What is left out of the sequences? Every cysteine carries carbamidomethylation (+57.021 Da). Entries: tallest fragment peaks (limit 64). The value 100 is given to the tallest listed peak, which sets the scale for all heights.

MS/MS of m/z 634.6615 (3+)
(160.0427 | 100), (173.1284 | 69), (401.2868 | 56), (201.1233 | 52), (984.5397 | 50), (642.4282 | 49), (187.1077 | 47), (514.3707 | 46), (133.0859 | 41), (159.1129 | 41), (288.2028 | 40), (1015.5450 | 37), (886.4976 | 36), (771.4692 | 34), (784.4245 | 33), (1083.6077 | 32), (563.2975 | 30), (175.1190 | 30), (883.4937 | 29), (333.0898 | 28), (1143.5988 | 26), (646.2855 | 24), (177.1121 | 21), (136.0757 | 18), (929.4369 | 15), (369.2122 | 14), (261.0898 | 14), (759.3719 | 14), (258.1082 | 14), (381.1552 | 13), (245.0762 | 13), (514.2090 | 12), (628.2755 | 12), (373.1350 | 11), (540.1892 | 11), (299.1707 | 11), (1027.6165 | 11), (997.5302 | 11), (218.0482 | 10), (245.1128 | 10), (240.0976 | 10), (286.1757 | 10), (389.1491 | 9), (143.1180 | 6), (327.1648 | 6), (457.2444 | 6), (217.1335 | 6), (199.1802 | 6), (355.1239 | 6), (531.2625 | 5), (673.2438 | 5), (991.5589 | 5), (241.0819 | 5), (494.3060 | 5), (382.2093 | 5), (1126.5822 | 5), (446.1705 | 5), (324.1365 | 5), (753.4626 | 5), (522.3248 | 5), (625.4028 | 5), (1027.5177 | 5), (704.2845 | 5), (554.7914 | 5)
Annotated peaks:
| m/z | ion |
|---|---|
| 175.1190 | y1+ +R |
| 288.2028 | y2+ +L |
| 401.2868 | y3+ +L |
| 514.3707 | y4+ +L |
| 642.4282 | y5+ +Q |
| 771.4692 | y6+ +E |
| 886.4976 | y7+ +D |
| 1015.5450 | y8+ +E |
| 1143.5988 | y9+ +Q |
| 201.1233 | b2+ +SL |
| 646.2855 | b6+ |
| 759.3719 | b7+ +I |
| 625.4028 | y5-NH3+ |
| 753.4626 | y6-H2O+ |
| 997.5302 | y8-H2O+ |
| 1126.5822 | y9-NH3+ |
| 563.2975 | y9-H2O++ |
| 628.2755 | b6-H2O+ |
| 173.1284 | a2+ |
| 240.0976 | internal EQ-H2O |
| 245.0762 | internal ED |
| 258.1082 | internal EQ |
| 261.0898 | internal ME |
| 299.1707 | internal QGI |
| 355.1239 | internal QED-H2O |
| 373.1350 | internal QED |
| 389.1491 | internal MEQ |
| 446.1705 | internal MEQG |
Suggested sequence: SLMEQGIQEDEQLLLR
ID confidence: confident
Modified residues: none
Precursor mass error: +3.3 ppm
Share of listed intensity explained: 51%
Bond coverage: 11 of 15
Protein match: Fermitin family homolog 1 (FERMT1, Q9BQL6)
Taxon: Homo sapiens
Neutral mass: 1900.963 Da
Residues whose order the peaks leave open: S1-L2, M3-G6

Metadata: Source organism: Homo sapiens. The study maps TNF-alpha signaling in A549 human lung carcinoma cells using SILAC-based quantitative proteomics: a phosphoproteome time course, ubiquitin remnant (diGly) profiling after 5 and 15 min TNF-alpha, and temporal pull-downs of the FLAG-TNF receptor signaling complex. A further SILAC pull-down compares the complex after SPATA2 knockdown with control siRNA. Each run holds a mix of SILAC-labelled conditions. Sample details: strain: A549; material: cells; treatment: TNF-alpha; extract: FLAG-TNF receptor complex pull-down, in-gel digestion; method: SILAC labelling; fraction: 3. Proteins were digested with trypsin. The peptide ions were fragmented by HCD.